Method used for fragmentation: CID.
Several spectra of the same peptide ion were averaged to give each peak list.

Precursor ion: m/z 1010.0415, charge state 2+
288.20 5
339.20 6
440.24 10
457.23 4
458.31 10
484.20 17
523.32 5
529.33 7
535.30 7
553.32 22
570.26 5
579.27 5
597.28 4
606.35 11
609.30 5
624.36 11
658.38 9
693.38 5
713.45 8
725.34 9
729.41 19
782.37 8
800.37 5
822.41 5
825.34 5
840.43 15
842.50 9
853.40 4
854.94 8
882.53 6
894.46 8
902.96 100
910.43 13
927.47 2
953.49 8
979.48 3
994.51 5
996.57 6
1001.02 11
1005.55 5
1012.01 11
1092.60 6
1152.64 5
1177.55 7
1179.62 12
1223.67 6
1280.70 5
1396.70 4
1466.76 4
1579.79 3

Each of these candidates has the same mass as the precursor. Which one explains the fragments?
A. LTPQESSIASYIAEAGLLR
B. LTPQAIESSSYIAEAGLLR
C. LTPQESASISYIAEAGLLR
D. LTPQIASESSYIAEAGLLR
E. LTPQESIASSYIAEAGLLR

It's D: LTPQIASESSYIAEAGLLR. Matching b and y ions: 14 for A, 17 for B, 14 for C, 19 for D and 16 for E.

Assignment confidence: confident, 99%
Matched peaks: 288.20 is y2, 339.20 is internal PQI, 440.24 is b4, 458.31 is y4, 529.33 is y5, 535.30 is b5-18, 553.32 is b5, 606.35 is b6-18, 624.36 is b6, 658.38 is y6, 693.38 is b7-18, 725.34 is y14-17^2+, 729.41 is y7, 822.41 is b8-18, 840.43 is b8, 842.50 is y8, 894.46 is y17-17^2+, 902.96 is y17^2+, 910.43 is b9-17, 927.47 is b9, 953.49 is y18^2+, 1001.02 is p-18^2+, 1005.55 is y9, 1092.60 is y10, 1177.55 is b11, 1179.62 is y11, 1466.76 is y14, 1579.79 is y15